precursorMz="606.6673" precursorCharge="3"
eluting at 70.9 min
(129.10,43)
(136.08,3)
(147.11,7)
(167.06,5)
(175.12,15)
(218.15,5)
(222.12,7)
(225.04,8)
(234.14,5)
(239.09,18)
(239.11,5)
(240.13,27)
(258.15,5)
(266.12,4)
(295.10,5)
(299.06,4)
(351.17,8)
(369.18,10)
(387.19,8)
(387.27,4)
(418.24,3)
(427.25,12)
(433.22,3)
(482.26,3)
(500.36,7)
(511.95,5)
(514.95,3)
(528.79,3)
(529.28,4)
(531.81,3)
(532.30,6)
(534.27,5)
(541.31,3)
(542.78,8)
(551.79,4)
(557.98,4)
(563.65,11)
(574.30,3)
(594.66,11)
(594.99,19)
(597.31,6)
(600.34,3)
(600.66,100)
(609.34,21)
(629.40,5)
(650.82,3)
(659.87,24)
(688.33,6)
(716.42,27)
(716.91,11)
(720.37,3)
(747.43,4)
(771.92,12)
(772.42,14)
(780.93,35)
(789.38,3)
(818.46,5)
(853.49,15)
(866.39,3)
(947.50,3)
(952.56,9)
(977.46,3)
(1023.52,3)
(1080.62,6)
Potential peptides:
- EKELTHQVHSEILVR [99%]
Mods: none
Monoisotopic mass: 1816.9795 Da
Bonds covered: 13 of 14
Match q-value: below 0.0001
Species: Drosophila melanogaster
Precursor neutral mass: 1816.980 Da
Fragment ions:
(129.10,43) = n/a
(136.08,3) = n/a
(147.11,7) = n/a
(167.06,5) = n/a
(175.12,15) = y(1)
(218.15,5) = n/a
(222.12,7) = n/a
(225.04,8) = n/a
(234.14,5) = n/a
(239.09,18) = n/a
(239.11,5) = internal TH
(240.13,27) = b(2)-18
(258.15,5) = b(2)
(266.12,4) = internal HQ
(295.10,5) = n/a
(299.06,4) = n/a
(351.17,8) = n/a
(369.18,10) = b(3)-18
(387.19,8) = b(3)
(387.27,4) = y(3)
(418.24,3) = y(7)-18^2
(427.25,12) = y(7)^2
(433.22,3) = n/a
(482.26,3) = b(4)-18
(500.36,7) = y(4)
(511.95,5) = n/a
(514.95,3) = n/a
(528.79,3) = n/a
(529.28,4) = n/a
(531.81,3) = y(9)-18^2
(532.30,6) = y(9)-17^2
(534.27,5) = n/a
(541.31,3) = n/a
(542.78,8) = b(9)-18^2
(551.79,4) = b(9)^2
(557.98,4) = n/a
(563.65,11) = y(14)^3
(574.30,3) = n/a
(594.66,11) = n/a
(594.99,19) = n/a
(597.31,6) = n/a
(600.34,3) = y(10)-18^2
(600.66,100) = precursor-18^3
(609.34,21) = y(10)^2
(629.40,5) = y(5)
(650.82,3) = b(11)-18^2
(659.87,24) = y(11)^2
(688.33,6) = n/a
(716.42,27) = y(6)
(716.91,11) = n/a
(720.37,3) = b(6)-18
(747.43,4) = n/a
(771.92,12) = y(13)-18^2
(772.42,14) = y(13)-18^2 13C
(780.93,35) = y(13)^2
(789.38,3) = n/a
(818.46,5) = n/a
(853.49,15) = y(7)
(866.39,3) = n/a
(947.50,3) = b(8)-18
(952.56,9) = y(8)
(977.46,3) = n/a
(1023.52,3) = n/a
(1080.62,6) = y(9)

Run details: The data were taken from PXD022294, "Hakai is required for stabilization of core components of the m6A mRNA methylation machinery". Material from Drosophila melanogaster was analysed. Sample details: strain: S2R+; material: cells; genotype: control knockdown (lacZ dsRNA). Digestion enzyme: trypsin. Spectra were acquired by HCD fragmentation; the instrument was Q Exactive Plus.